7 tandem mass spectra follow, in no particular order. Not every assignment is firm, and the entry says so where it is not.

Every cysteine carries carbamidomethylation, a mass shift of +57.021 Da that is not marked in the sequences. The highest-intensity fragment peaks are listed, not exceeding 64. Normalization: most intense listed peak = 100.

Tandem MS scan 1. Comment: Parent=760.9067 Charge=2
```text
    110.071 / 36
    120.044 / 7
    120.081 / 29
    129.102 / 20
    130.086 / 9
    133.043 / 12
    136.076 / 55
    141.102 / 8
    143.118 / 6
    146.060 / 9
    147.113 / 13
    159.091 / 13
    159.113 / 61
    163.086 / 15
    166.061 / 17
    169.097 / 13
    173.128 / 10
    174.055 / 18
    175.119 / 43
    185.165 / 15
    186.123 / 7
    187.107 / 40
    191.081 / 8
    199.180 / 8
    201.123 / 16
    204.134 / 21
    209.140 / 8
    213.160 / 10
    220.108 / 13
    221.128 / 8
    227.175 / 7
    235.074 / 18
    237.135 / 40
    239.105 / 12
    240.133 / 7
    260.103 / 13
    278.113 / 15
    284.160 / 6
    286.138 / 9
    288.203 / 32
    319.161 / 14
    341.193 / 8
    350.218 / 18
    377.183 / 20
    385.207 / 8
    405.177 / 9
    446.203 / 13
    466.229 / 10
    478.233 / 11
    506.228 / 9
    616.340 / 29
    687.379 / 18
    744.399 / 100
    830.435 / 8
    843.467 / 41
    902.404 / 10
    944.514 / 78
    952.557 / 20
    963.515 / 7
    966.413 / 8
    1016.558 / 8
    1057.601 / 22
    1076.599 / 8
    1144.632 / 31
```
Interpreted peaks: 175.119 is y1 +R, 288.203 is y2 +L, 616.340 is y6, 687.379 is y7 +A, 744.399 is y8 +G, 843.467 is y9 +V, 944.514 is y10 +T, 1057.601 is y11 +L, 1144.632 is y12 +S, 187.107 is b2 +SV, 377.183 is b3 +W[+3.9949], 169.097 is b2-H2O, 446.203 is b4-H2O, 159.113 is a2, 173.128 is internal SL-CO, 201.123 is internal SL, 260.103 is internal W[+3.9949]S-H2O, 278.113 is internal W[+3.9949]S, 385.207 is internal AAEL, 159.091 is immonium W
Interpretation: SVW[+3.9949]SLTVGAGAAELR [90%]
Calculated mass: 1519.7995 Da; Precursor error: -0.4 ppm

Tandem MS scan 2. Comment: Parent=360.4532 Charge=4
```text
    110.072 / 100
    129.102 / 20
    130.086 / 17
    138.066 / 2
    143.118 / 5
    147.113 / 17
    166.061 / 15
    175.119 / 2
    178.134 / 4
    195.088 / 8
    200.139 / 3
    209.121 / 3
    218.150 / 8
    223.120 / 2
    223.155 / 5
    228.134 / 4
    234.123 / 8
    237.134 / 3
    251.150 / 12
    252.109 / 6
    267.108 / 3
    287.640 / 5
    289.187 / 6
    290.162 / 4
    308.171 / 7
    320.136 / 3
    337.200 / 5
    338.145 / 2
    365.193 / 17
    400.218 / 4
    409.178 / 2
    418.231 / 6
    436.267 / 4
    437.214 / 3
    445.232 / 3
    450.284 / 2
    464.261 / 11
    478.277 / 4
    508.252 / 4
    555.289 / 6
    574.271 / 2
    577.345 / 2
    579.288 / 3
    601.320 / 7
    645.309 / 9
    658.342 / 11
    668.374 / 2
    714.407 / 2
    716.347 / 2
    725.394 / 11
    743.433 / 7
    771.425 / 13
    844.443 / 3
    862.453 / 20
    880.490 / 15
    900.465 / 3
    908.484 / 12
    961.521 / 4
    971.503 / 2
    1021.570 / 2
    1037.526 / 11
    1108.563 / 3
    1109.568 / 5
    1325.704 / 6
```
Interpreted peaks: 147.113 is y1 +K, 218.150 is y2 +A, 289.187 is y3 +A, 418.231 is y4 +E, 555.289 is y5 +H, 668.374 is y6 +L, 725.394 is y7 +G, 862.453 is y8 +H, 961.521 is y9 +V, 1325.704 is y13, 251.150 is b2 +IH, 308.171 is b3 +G, 365.193 is b4 +G, 478.277 is b5 +L, 577.345 is b6 +V, 714.407 is b7 +H, 771.425 is b8 +G, 1021.570 is b10 +LH, 129.102 is y1-H2O, 130.086 is y1-NH3, 200.139 is y2-H2O, 400.218 is y4-H2O, 844.443 is y8-H2O, 290.162 is b3-H2O, 223.155 is a2, 337.200 is a4, 450.284 is a5, 743.433 is a8, 195.088 is internal HG, 228.134 is internal GGL, 237.134 is internal VH, 252.109 is internal HGG, 267.108 is internal HE, 320.136 is internal HEA-H2O, 338.145 is internal HEA, 437.214 is internal GLHE, 445.232 is internal HGLH, 110.072 is immonium H
Interpretation: IHGGLVHGLHEAAK [99%]
Calculated mass: 1437.7841 Da; Precursor error: -0.3 ppm

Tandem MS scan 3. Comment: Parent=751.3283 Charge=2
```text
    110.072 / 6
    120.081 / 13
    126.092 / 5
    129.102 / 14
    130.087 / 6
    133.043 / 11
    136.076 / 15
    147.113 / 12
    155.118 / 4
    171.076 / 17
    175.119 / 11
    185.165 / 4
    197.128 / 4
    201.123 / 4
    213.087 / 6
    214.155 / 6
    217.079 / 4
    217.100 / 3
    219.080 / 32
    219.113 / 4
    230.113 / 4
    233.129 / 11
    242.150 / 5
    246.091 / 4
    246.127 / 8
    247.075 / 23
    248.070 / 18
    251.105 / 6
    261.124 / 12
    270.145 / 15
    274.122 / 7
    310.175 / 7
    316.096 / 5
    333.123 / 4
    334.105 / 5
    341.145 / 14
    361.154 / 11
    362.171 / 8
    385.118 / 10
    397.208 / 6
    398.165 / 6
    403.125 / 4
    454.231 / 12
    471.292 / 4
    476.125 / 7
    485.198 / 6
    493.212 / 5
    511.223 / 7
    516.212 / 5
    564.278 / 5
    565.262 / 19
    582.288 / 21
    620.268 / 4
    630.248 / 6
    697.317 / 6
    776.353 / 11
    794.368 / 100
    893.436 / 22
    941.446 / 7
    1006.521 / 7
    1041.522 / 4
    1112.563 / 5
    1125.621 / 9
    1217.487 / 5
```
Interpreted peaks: 147.113 is y1 +K, 310.175 is y2 +Y, 397.208 is y3 +S, 454.231 is y4 +G, 582.288 is y5 +Q, 697.317 is y6 +D, 794.368 is y7 +P, 893.436 is y8 +V, 1006.521 is y9 +L, 247.075 is b2 +DM, 334.105 is b3 +S, 129.102 is y1-H2O, 130.087 is y1-NH3, 564.278 is y5-H2O, 565.262 is y5-NH3, 776.353 is y7-H2O, 316.096 is b3-H2O, 476.125 is b4-H2O, 219.080 is a2, 197.128 is internal VP, 213.087 is internal PD, 246.127 is internal CL-CO, 248.070 is internal SC, 274.122 is internal CL, 341.145 is internal PDQ, 361.154 is internal SCL, 398.165 is internal PDQG, 485.198 is internal PDQGS, 133.043 is immonium C(cam), 136.076 is immonium Y
Interpretation: DMSCLVPDQGSYK picked at isotope +2 [90%]
Calculated mass: 1498.6432 Da

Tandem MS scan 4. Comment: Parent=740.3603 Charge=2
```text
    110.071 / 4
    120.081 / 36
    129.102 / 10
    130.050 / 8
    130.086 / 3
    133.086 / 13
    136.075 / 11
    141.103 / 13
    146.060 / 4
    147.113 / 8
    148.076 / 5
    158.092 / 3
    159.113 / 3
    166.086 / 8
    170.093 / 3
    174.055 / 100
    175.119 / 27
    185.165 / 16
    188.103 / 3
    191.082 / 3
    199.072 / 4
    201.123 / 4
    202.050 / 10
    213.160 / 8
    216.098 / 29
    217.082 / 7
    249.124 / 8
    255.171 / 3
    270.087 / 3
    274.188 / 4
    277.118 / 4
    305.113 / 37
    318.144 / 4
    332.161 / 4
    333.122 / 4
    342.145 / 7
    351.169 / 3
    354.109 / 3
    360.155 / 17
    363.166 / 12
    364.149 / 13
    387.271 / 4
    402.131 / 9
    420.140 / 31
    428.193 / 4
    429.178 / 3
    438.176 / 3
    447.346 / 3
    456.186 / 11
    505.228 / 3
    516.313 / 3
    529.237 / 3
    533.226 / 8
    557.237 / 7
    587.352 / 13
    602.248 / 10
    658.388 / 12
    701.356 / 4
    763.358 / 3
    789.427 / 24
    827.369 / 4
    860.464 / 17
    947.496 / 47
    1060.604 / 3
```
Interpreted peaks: 175.119 is y1 +R, 274.188 is y2 +V, 387.271 is y3 +L, 516.313 is y4 +E, 587.352 is y5 +A, 658.388 is y6 +A, 789.427 is y7 +M, 860.464 is y8 +A, 947.496 is y9 +S, 305.113 is b2 +[+27.9949]-FE, 420.140 is b3 +D, 533.226 is b4 +L, 158.092 is y1-NH3, 402.131 is b3-H2O, 602.248 is b5-H2O, 148.076 is a1, 277.118 is a2, 505.228 is a4, 185.165 is internal LV-CO, 201.123 is internal LS, 213.160 is internal LV, 120.081 is immonium F
Interpretation: [+27.9949]-FEDLSAMAAELVR [75%]

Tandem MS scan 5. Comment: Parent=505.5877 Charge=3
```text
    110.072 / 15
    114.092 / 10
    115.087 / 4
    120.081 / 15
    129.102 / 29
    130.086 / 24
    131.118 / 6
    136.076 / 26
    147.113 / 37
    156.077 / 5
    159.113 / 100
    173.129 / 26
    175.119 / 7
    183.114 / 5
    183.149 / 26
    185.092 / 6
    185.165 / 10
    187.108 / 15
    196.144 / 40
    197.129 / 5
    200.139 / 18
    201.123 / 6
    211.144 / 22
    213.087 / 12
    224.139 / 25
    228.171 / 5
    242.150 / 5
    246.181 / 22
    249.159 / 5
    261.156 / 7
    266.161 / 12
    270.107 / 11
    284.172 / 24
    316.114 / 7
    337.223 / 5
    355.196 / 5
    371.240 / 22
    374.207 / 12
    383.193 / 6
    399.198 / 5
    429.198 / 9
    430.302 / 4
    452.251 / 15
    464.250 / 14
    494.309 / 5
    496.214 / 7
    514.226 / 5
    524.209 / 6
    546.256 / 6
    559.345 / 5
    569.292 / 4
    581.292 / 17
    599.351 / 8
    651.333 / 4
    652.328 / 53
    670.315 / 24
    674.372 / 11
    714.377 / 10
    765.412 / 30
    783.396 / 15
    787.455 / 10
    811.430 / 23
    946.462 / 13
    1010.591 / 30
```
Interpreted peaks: 147.113 is y1 +K, 284.172 is y2 +H, 399.198 is y3 +D, 514.226 is y4 +D, 670.315 is y6 +GV, 783.396 is y7 +I, 946.462 is y8 +Y, 187.108 is b2 +SV, 569.292 is b6, 129.102 is y1-H2O, 130.086 is y1-NH3, 266.161 is y2-H2O, 496.214 is y4-H2O, 159.113 is a2, 270.107 is internal GDP, 374.207 is internal PLY, 383.193 is internal GDPL, 110.072 is immonium H, 136.076 is immonium Y
Interpretation: SVGDPLYIGVDDHK [99%]
Calculated mass: 1513.7413 Da; Precursor error: -0.0 ppm

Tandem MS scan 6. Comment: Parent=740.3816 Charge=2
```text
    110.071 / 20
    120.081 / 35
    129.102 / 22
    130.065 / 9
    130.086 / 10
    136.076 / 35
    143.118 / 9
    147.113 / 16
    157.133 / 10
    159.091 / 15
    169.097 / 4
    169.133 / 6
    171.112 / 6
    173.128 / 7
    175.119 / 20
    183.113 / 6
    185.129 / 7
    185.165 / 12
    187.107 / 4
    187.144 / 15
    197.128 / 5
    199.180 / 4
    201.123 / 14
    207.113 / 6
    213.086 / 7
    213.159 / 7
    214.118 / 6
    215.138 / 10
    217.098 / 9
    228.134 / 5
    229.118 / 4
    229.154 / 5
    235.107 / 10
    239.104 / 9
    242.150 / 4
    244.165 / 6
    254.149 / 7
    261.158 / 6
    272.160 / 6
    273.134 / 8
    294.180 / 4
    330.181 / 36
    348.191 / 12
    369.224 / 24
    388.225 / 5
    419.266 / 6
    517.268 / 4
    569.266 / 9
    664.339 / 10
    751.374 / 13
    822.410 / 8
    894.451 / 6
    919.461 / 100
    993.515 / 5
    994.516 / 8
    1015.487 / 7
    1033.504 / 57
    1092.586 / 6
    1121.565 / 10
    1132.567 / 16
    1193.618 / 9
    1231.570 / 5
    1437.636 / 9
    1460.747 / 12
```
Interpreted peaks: 175.119 is y1 +R, 388.225 is y3 +NV, 517.268 is y4 +E, 664.339 is y5 +F, 751.374 is y6 +S, 822.410 is y7 +A, 919.461 is y8 +P, 1033.504 is y9 +N, 1132.567 is y10 +V, 235.107 is b2 +FS, 348.191 is b3 +L, 1015.487 is y9-H2O, 217.098 is b2-H2O, 330.181 is b3-H2O, 207.113 is a2, 169.097 is internal PA, 173.128 is internal SL-CO, 183.113 is internal SL-H2O, 185.165 is internal LV-CO, 201.123 is internal SL, 213.159 is internal LV, 214.118 is internal VN, 120.081 is immonium F
Interpretation: FSLVNPASFENVR [99%]
Calculated mass: 1478.7518 Da; Precursor error: -2.1 ppm

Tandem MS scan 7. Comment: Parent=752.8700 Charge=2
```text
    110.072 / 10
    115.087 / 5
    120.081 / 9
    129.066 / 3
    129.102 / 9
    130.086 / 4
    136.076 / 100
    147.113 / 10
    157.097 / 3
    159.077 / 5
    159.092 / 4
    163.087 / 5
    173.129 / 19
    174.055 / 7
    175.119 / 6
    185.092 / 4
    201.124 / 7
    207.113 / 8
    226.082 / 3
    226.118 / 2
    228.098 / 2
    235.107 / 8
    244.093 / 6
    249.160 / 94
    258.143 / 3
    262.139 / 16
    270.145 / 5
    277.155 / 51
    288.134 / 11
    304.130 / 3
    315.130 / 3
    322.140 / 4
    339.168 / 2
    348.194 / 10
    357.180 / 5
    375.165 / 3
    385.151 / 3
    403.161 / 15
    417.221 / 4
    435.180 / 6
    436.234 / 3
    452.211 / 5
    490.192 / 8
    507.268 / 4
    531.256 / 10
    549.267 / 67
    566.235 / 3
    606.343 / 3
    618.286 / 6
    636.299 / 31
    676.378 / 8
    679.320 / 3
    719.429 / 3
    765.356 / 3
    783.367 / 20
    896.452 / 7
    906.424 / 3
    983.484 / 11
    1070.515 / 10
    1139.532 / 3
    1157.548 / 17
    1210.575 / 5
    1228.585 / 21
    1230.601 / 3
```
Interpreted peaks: -
Interpretation: no reliable match

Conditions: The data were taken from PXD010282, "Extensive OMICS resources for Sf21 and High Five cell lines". The study covers Spodoptera frugiperda and Trichoplusia ni. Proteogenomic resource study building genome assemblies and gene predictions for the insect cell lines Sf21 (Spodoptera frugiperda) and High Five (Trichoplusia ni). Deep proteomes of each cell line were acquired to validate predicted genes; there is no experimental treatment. Cleaved with trypsin. Note that fragments of known charge are reported as if singly charged.